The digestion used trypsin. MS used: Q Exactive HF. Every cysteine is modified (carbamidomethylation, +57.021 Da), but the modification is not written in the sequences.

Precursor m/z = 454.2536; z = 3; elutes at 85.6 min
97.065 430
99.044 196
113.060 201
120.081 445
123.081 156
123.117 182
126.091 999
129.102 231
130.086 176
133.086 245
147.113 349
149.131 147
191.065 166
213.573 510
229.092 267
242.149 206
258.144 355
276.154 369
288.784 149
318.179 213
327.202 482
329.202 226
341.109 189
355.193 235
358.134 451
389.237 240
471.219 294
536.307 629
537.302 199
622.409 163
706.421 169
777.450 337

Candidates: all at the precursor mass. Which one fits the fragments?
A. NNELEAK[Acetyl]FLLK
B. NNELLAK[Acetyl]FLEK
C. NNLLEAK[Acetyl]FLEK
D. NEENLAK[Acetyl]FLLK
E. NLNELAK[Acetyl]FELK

B

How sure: very high
Explained peaks:
- F immonium, 120.08
- K(ac)-NH3 immonium, 126.09
- y1-H2O, 129.10
- y1-NH3, 130.09
- y1, 147.11
- b2, 229.09
- int. AK[Acetyl], 242.15
- y2-H2O, 258.14
- y2, 276.15
- int. K[Acetyl]F, 318.18
- b3-NH3, 341.11
- b3, 358.13
- y3, 389.24
- b4, 471.22
- y4, 536.31
- y5, 706.42
- y6, 777.45